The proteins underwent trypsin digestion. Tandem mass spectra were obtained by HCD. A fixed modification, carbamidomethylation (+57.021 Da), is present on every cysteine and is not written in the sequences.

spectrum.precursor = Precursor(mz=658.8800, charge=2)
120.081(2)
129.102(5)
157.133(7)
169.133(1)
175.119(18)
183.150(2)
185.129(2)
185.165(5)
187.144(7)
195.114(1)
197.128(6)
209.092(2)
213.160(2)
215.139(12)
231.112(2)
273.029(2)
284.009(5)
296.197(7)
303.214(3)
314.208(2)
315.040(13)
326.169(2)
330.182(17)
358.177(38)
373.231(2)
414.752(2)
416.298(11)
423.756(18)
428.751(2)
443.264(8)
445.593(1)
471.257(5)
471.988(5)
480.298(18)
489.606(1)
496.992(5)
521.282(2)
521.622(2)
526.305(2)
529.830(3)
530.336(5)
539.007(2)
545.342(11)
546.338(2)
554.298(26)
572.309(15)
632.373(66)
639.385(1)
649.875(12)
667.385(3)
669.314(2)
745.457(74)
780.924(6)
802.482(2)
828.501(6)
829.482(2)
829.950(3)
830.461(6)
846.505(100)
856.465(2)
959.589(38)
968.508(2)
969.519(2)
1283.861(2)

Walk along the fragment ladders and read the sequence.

The 2+ precursor at m/z 658.8800 corresponds to a neutral mass of 1315.745 Da.

y series, read from the C-terminus, starting from water plus a proton (19.018):
y1 175.119: +156.101 = R
y2 303.214: +128.095 = K
y3 416.298: +113.084 = L/I
y4 545.342: +129.044 = E
y5 632.373: +87.031 = S
y6 745.457: +113.084 = L/I
y7 846.505: +101.048 = T
y8 959.589: +113.084 = L/I
The gap from the last y ion to the whole peptide (MH+) is 357.16, which corresponds to a gap (residues unknown)

The b series goes from the N-terminus, and its starting value is a proton (1.007):
b? 358.177: +357.170 = a gap (residues unknown)
b? 471.257: +113.080 = L/I
b? 572.309: +101.052 = T

Reading, N- to C-terminus: [357.170]LTLSELKR (unresolved stretches are given as masses). L is written for L/I.

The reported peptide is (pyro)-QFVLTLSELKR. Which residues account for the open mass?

(pyro)-QFV weighs 357.169, for the gap of 357.170.
The peptide's calculated mass is 1315.750 Da.

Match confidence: almost certain
Labelled peaks:
mz,ion
175.119,y1
303.214,y2
416.298,y3
545.342,y4
632.373,y5
745.457,y6
373.231,y6^2
846.505,y7
423.756,y7^2
959.589,y8
480.298,y8^2
529.830,y9^2
358.177,b3
471.257,b4
572.309,b5
828.501,y7-H2O
829.482,y7-NH3
414.752,y7-H2O^2
554.298,b5-H2O
667.385,b6-H2O
231.112,a2
330.182,a3
443.264,a4
649.875,precursor-H2O^2
185.165,internal-VL-CO
187.144,internal-LT-CO
197.128,internal-LT-H2O
213.160,internal-VL
215.139,internal-LT
296.197,internal-VLT-H2O
314.208,internal-VLT
120.081,immonium F